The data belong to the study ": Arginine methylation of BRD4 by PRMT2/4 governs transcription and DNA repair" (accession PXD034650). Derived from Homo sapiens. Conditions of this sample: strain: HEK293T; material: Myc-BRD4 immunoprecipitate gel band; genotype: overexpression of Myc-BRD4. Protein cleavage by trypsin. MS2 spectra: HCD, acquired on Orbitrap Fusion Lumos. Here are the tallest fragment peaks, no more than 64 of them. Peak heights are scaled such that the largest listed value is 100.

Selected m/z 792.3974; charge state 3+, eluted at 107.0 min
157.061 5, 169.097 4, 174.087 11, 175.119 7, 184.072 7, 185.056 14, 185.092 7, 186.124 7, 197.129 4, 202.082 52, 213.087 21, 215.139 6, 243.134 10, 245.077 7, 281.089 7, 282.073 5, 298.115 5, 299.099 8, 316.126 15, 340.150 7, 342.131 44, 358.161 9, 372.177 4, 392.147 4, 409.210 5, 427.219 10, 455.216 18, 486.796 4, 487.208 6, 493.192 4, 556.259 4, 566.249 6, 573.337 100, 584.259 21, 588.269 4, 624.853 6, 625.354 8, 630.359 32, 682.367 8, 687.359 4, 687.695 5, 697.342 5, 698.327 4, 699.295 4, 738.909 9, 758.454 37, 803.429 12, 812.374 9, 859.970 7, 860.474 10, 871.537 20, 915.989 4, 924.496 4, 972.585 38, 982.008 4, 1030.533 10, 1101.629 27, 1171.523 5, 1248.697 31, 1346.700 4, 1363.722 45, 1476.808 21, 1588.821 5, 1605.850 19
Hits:
#1 NSNPDEIEIDFETLK[Carbamidomethyl]PSTLR - 75%
Observed mass: 2374.170 Da
Annotated peaks:
175.119,y1
573.337,y5
758.454,y6
871.537,y7
972.585,y8
486.796,y8++
1101.629,y9
1248.697,y10
624.853,y10++
1363.722,y11
682.367,y11++
1476.808,y12
738.909,y12++
1605.850,y13
803.429,y13++
859.970,y14++
924.496,y15++
982.008,y16++
1030.533,y17++
687.359,y17+++
202.082,b2
316.126,b3
186.124,y3-H2O++
1346.700,y11-NH3
1588.821,y13-NH3
184.072,b2-H2O
185.056,b2-NH3
298.115,b3-H2O
299.099,b3-NH3
174.087,a2
185.092,int. PS
197.129,int. TL-H2O
213.087,int. PD
215.139,int. TL
243.134,int. EI
245.077,int. DE
340.150,int. DEI-H2O
342.131,int. PDE
358.161,int. DEI
372.177,int. EIE
392.147,int. DFE
455.216,int. PDEI
487.208,int. DEIE
493.192,int. DFET
584.259,int. PDEIE
697.342,int. PDEIEI
625.354,y10++ 13C
687.695,y17+++ 13C
860.474,y14++ 13C